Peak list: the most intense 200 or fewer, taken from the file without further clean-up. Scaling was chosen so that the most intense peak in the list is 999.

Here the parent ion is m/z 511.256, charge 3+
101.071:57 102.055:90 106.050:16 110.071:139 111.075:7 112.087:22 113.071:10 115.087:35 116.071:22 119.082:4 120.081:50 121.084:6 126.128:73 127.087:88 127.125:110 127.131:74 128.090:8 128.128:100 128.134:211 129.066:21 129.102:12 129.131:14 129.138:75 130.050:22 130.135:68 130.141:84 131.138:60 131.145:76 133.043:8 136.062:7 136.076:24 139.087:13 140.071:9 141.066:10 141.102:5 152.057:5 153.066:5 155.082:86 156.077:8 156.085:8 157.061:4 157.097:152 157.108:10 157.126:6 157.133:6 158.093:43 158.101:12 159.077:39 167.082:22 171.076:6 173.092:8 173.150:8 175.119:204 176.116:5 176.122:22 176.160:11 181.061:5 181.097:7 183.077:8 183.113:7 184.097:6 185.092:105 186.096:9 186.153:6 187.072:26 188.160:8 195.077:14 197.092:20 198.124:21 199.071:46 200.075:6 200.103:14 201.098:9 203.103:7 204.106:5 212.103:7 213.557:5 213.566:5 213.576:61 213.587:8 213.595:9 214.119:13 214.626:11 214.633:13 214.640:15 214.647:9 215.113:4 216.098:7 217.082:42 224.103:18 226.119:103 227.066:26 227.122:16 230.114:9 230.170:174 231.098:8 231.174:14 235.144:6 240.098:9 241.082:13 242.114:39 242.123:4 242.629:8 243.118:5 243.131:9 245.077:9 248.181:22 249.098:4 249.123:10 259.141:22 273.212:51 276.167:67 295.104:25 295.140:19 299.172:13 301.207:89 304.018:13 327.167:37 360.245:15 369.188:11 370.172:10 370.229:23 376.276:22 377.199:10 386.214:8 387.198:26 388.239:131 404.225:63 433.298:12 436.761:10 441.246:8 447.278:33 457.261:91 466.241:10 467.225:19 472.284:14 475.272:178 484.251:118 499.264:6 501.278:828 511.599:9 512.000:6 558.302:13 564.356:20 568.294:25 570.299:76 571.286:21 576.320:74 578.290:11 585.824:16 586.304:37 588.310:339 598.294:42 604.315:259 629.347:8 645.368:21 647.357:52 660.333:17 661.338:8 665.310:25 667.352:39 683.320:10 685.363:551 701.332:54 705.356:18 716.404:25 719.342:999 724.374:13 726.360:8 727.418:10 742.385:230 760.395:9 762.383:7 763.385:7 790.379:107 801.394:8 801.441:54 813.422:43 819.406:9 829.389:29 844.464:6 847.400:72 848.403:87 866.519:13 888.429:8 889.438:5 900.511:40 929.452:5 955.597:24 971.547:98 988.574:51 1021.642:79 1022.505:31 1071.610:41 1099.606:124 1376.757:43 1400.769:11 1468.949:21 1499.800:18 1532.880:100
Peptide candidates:
1) (tmt)-ASSEDAGPSPQTR: secure, 99%
Mods: a TMT 6/10/11-plex tag on the N-terminus | Elemental formula: C59[13C]4H103N18[15N]O25 | Theoretical neutral mass: 1530.7477 Da | Backbone bonds with an ion: 12 of 12 | Observed mass: 1530.746 Da | Stretches of unproven order: none
Annotation: 719.34 = b5; 501.28 = y4; 685.36 = y6; 588.31 = y5; 604.32 = b4; 742.39 = y7; 128.13 = reporter ion; 175.12 = y1; 475.27 = b3; 230.17 = cleaved tag; 157.10 = internal-PS-CO; 388.24 = b2; 484.25 = y4-NH3; 127.13 = reporter ion; 790.38 = b6; 185.09 = internal-PS; 226.12 = internal-PQ; 128.13 = reporter ion; 457.26 = b3-H2O; 102.06 = imm E; 301.21 = b1; 127.09 = internal-GP-CO; 155.08 = internal-GP; 130.14 = reporter ion; 131.15 = reporter ion; 570.30 = y5-H2O; 129.14 = reporter ion; 127.13 = reporter ion; 576.32 = a4; 126.13 = reporter ion; 847.40 = b7; 130.14 = reporter ion; 276.17 = y2; 404.23 = y3; 131.14 = reporter ion; 101.07 = imm Q; 701.33 = b5-H2O; 273.21 = a1; 199.07 = internal-SE-H2O; 158.09 = y1-NH3; 813.42 = y8; 217.08 = internal-SE; 667.35 = y6-H2O; 242.11 = internal-GPS; 159.08 = internal-DA-CO; 586.30 = b4-H2O; 327.17 = internal-PQT; 447.28 = a3; 829.39 = b7-H2O; 227.07 = internal-ED-H2O; 387.20 = y3-NH3; 187.07 = internal-DA; 370.23 = b2-H2O; 167.08 = internal-PS-H2O; 259.14 = y2-NH3; 112.09 = imm R-NH3; 176.12 = y1 isotope; 198.12 = internal-PQ-CO; 571.29 = y5-NH3; 129.07 = internal-AG; 224.10 = internal-GPS-H2O; 227.12 = internal-PQ isotope; 360.25 = a2; 231.17 = cleaved tag isotope; 129.13 = reporter ion; 724.37 = y7-H2O; 157.11 = y1-H2O; 245.08 = internal-ED; 186.10 = internal-PS isotope; 230.11 = internal-QT; 819.41 = a7; 128.09 = internal-GP-CO isotope; 156.09 = internal-GP isotope; 242.63 = y4-NH3++; 386.21 = y3-H2O; 212.10 = internal-QT-H2O; 762.38 = a6; 200.08 = internal-SE-H2O isotope; 243.12 = internal-GPS isotope

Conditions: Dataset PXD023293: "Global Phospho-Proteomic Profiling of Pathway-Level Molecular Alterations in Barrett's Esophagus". Sampled organism(s): Homo sapiens. The sample: material: esophageal biopsy; multiplexed: Barrett's esophagus, paired adjacent normal and non-Barrett's control biopsies. Protein cleavage by trypsin. The instrument was Q Exactive HF-X. Fragment m/z values are singly charged equivalents where a charge could be assigned, and as recorded otherwise.